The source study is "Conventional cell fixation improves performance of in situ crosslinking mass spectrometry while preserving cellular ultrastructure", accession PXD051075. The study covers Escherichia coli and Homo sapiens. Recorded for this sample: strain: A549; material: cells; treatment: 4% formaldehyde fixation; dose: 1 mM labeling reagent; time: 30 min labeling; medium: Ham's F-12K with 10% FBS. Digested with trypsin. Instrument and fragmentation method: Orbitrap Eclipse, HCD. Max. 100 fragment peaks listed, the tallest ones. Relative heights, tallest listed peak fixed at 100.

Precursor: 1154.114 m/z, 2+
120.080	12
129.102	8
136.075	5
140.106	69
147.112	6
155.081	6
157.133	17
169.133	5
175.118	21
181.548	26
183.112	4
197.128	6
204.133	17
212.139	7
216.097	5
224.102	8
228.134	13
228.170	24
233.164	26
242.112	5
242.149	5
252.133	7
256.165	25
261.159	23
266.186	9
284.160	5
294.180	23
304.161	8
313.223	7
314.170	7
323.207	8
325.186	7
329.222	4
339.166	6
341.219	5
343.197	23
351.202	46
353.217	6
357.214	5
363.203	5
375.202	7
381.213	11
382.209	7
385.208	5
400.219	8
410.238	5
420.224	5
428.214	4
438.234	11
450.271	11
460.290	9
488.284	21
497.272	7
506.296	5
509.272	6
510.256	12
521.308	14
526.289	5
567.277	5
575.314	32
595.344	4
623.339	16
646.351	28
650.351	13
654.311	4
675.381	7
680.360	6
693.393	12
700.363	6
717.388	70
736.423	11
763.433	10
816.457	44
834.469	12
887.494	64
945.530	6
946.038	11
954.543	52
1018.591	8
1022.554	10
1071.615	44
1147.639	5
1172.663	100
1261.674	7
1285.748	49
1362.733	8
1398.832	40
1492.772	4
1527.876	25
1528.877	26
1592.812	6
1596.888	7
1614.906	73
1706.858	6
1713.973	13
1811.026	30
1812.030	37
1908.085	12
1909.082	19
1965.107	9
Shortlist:
  LFIGGLNTETNEK[+56.0262]ALEAVFGK 0.90
Formula: C105H167N25O33 | Calculated monoisotopic mass: 2306.2158 Da | Bonds covered: 17 of 20 | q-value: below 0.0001 | Protein match: RNA-binding motif protein, X chromosome (RBMX, P38159) | Position in protein: 10-30
Matched peaks:
  147.112 y1
  204.133 y2
  351.202 y3
  450.271 y4
  521.308 y5
  650.351 y6
  763.433 y7
  834.469 y8
  1018.591 y9
  1147.639 y10
  1261.674 y11
  1362.733 y12
  1592.812 y14
  1706.858 y15
  261.159 b2
  488.284 b5
  816.457 b8
  129.102 y1-H2O
  233.164 a2
  460.290 a5
  120.080 imm(F)